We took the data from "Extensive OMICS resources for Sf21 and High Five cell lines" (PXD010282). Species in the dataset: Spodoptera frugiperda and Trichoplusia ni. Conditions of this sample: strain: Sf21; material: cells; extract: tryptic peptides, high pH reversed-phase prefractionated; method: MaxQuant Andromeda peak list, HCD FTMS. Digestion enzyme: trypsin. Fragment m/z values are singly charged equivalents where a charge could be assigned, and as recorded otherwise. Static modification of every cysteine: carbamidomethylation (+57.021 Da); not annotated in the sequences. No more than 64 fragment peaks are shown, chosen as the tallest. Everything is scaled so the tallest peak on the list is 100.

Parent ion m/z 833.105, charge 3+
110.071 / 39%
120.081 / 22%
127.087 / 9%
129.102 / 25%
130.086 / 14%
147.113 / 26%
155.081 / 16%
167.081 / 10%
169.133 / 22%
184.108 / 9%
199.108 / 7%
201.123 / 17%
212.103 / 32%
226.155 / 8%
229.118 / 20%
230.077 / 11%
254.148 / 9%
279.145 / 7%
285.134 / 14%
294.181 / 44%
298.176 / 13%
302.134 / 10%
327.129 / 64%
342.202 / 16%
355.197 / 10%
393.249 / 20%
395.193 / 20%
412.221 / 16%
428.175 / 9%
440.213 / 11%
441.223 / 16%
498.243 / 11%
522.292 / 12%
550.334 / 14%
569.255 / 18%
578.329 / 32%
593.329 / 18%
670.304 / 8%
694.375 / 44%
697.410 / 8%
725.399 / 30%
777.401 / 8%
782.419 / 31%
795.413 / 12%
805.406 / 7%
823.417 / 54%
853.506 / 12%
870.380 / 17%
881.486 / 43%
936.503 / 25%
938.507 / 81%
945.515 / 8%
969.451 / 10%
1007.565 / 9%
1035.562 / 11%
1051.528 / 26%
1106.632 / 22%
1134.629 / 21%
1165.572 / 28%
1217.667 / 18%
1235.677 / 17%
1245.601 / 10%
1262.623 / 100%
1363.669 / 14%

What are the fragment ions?
ion	m/z
y1+	147.113
y2+	294.181
y3+	393.249
y4+	522.292
y5+	593.329
y6+	694.375
y7+	823.417
y8+	936.503
y9+	1051.528
y10+	1165.572
y11+	1262.623
y12+	1363.669
y22+++	795.413
b2+	229.118
b3+	342.202
b5+	578.329
b6+	725.399
b7+	782.419
b8+	881.486
b9+	938.507
b10+	1035.562
b11+	1134.629
b12+	1235.677
y1-H2O+	129.102
y1-NH3+	130.086
y7-H2O+	805.406
y11-NH3+	1245.601
b12-H2O+	1217.667
a2+	201.123
a5+	550.334
a10+	1007.565
a11+	1106.632
internal-GP-CO	127.087
internal-GP	155.081
internal-PN-CO	184.108
internal-TP	199.108
internal-PN	212.103
internal-ND	230.077
internal-VGP	254.148
internal-HF	285.134
internal-PVT	298.176
internal-ETA	302.134
internal-PND	327.129
internal-GPVT	355.197
internal-VTPN	412.221
internal-TPND	428.175
internal-PNDL	440.213
internal-VHFG	441.223
internal-PNDLE	569.255
internal-PNDLET	670.304
imm(H)	110.071
imm(F)	120.081

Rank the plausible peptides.
1) LDLVHFGVGPVTPNDLETAEVFK, 0.99